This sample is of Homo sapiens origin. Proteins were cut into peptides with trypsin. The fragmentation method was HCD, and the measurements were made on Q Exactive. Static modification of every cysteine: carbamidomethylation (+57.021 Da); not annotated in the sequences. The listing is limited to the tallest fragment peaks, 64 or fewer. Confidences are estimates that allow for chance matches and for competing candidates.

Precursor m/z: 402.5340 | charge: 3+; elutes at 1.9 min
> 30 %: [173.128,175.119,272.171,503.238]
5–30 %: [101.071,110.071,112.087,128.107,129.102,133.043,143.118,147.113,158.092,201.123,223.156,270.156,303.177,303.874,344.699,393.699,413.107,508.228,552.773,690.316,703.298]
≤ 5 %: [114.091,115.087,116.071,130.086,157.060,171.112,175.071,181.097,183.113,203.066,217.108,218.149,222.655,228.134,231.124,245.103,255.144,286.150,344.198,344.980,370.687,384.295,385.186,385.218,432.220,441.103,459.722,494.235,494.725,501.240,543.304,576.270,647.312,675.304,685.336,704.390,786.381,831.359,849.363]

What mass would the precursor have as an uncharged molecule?
It comes to 1204.580 Da, via (m/z − 1.00728) × 3.

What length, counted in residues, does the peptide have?
Peptide length = 10 residues.

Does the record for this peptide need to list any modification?
No, there is none to report.

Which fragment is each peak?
{"175.12": "y1", "303.18": "y2", "432.22": "y3", "459.72": "y7 2+", "503.24": "y8 2+", "552.77": "y9 2+", "201.12": "b2", "158.09": "y1-NH3", "286.15": "y2-NH3", "685.34": "y5-NH3", "786.38": "y6-NH3", "393.70": "y6-NH3 2+", "494.24": "y8-H2O 2+", "494.73": "y8-NH3 2+", "183.11": "b2-H2O", "173.13": "a2", "175.07": "internal SD-CO", "203.07": "internal SD", "501.24": "internal TNRE", "101.07": "immonium Q", "112.09": "immonium R-NH3"}

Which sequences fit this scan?
TVSDTNREQR
Confidence in the match: near certain
Other candidates: none

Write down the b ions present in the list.
b2.